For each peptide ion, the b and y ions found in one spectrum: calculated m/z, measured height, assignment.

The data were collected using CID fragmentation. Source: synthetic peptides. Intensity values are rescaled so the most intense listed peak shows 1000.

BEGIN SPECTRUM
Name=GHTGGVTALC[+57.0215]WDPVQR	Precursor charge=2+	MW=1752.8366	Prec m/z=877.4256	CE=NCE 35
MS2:
296.1353|23 "b3"
303.1775|36 "y2"
341.1694|14 "b8++"
353.1568|20 "b4"
402.2459|25 "y3"
410.1783|20 "b5"
477.7267|24 "b10++"
499.2987|1000 "y4"
509.2467|112 "b6"
537.2635|6 "y8++"
610.2944|56 "b7"
614.3256|148 "y5"
623.3058|8 "y10++"
628.2798|19 "b12++"
681.3315|168 "b8"
701.3508|22 "y12++"
726.3405|27 "b14++"
780.3854|103 "y14++"
794.4155|264 "b9"
800.4050|196 "y6"
848.9149|644 "y15++"
954.4462|119 "b10"
960.4356|380 "y7"
1073.5197|336 "y8"
1140.5255|120 "b11"
1144.5568|210 "y9"
1245.6045|304 "y10"
1255.5525|682 "b12"
1344.6729|51 "y11"
1352.6052|15 "b13"
1401.6943|37 "y12"
1451.6736|24 "b14"
1458.7158|210 "y13"
1559.7634|165 "y14"
1579.7322|63 "b15"
END SPECTRUM

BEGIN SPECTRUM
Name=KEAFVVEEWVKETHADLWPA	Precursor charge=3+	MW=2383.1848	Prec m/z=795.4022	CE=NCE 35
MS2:
238.6288|7 "b4++"
258.1448|12 "b2"
288.1630|6 "b5++"
329.1819|38 "b3"
373.1870|154 "y3"
402.2185|8 "b7++"
405.2007|25 "y7++"
476.2504|30 "b4"
486.2711|44 "y4"
520.2458|18 "y9++"
575.3188|81 "b5"
584.2933|45 "y10++"
601.2980|53 "y5"
609.3137|93 "b10++"
633.8275|133 "y11++"
672.3351|166 "y6"
673.3611|95 "b11++"
674.3872|110 "b6"
726.8671|109 "y12++"
737.8824|157 "b12++"
788.4063|54 "b13++"
803.4298|61 "b7"
809.3940|45 "y7"
892.4543|204 "b15++"
905.4440|45 "y15++"
910.4418|32 "y8"
932.4724|177 "b8"
949.9678|92 "b16++"
954.9781|63 "y16++"
1006.5098|1000 "b17++"
1028.5123|97 "y17++"
1039.4844|94 "y9"
1064.0309|43 "y18++"
1118.5516|77 "b9"
1128.5522|318 "y19++"
1167.5793|23 "y10"
1217.6201|108 "b10"
1266.6477|44 "y11"
1345.7151|23 "b11"
1452.7271|4 "y12"
1474.7577|5 "b12"
1575.8053|2 "b13"
1898.9283|3 "b16"
END SPECTRUM

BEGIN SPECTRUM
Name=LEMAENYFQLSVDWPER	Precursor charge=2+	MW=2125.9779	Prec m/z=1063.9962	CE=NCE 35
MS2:
304.1616|19 "y2"
374.1744|48 "b3"
401.2143|506 "y3"
445.2115|28 "b4"
501.2562|19 "y8++"
565.2855|22 "y9++"
574.2542|87 "b5"
587.2936|655 "y4"
688.2971|78 "b6"
702.3206|589 "y5"
720.3513|49 "y11++"
777.3728|97 "y12++"
801.3890|345 "y6"
851.3604|173 "b7"
877.4127|66 "y14++"
888.4210|1000 "y7"
942.9329|137 "y15++"
998.4288|176 "b8"
1001.5051|503 "y8"
1007.4542|638 "y16++"
1126.4874|160 "b9"
1129.5636|302 "y9"
1239.5714|390 "b10"
1276.6321|510 "y10"
1326.6035|135 "b11"
1425.6719|100 "b12"
1439.6954|131 "y11"
1540.6989|249 "b13"
1553.7383|154 "y12"
1682.7809|79 "y13"
1726.7781|258 "b14"
1753.8180|37 "y14"
1884.8585|31 "y15"
1952.8735|122 "b16"
END SPECTRUM

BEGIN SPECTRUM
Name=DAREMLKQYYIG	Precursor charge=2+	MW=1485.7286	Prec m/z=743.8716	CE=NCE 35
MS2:
343.1725|53 "b3"
352.1867|31 "y3"
386.2054|34 "y6++"
422.7209|60 "b7++"
472.2150|67 "b4"
486.7502|49 "b8++"
508.2677|26 "y8++"
515.2500|126 "y4"
568.2819|146 "b9++"
572.7890|83 "y9++"
603.2555|176 "b5"
643.3086|121 "y5"
649.8135|124 "b10++"
686.3581|724 "y11++"
706.3556|743 "b11++"
716.3396|1000 "b6"
771.4036|67 "y6"
844.4346|277 "b7"
884.4876|56 "y7"
972.4931|152 "b8"
1015.5281|36 "y8"
1135.5564|93 "b9"
1144.5707|14 "y9"
1298.6198|31 "b10"
1300.6719|5 "y10"
END SPECTRUM

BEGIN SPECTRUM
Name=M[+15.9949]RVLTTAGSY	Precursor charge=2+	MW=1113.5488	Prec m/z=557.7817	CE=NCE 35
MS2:
182.0812|236 "y1"
269.1132|223 "y2"
304.1438|28 "b2"
309.1756|18 "b5++"
326.1347|212 "y3"
395.2180|39 "b7++"
397.1718|127 "y4"
403.2122|58 "b3"
423.7287|176 "b8++"
467.2448|1000 "b9++"
484.2640|13 "y9++"
498.2195|199 "y5"
516.2963|380 "b4"
599.2672|265 "y6"
617.3439|292 "b5"
712.3512|46 "y7"
718.3916|274 "b6"
789.4287|628 "b7"
811.4196|33 "y8"
846.4502|358 "b8"
933.4822|458 "b9"
967.5208|1 "y9"
END SPECTRUM